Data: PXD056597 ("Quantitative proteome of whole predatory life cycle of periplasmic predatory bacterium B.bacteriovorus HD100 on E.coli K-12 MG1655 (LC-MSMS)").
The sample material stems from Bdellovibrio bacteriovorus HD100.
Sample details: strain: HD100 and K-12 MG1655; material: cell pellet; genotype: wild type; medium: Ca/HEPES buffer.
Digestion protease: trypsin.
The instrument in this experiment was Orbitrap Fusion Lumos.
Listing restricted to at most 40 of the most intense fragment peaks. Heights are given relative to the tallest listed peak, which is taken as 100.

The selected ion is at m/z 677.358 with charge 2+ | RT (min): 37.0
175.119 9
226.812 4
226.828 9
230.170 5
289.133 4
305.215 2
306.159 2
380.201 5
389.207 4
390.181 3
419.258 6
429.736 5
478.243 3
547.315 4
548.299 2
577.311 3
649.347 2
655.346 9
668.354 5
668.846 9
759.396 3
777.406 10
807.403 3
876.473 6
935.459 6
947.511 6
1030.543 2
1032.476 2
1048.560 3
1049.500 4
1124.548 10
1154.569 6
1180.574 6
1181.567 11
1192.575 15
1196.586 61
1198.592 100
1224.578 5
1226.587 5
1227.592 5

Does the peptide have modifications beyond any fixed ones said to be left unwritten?
Yes, the peptide has a TMTpro tag on the N-terminus.

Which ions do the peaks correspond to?
y1 at 175.12, y2 at 306.16, y4 at 478.24, y5 at 577.31, y7 at 807.40, y8 at 935.46, b1 at 419.26, b2 at 547.32, b4 at 777.41, b5 at 876.47, b6 at 947.51, b7 at 1048.56, y2-NH3 at 289.13, y3-NH3 at 390.18, b4-H2O at 759.40, b7-H2O at 1030.54, precursor-H2O++ at 668.35, precursor-NH3++ at 668.85, whole tag at 305.22

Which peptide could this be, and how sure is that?
(tmtpro)-NQETVATMR
Certainty: 99%
Competing matches: none in contention

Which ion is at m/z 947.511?
The peak at m/z 947.511 belongs to b6, i.e. the first 6 residues (NQETVA), charge 1+.

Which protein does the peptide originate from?
Uncharacterized protein (Bd2430, Q6MKG3), residues 230 to 238.

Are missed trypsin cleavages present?
No, none.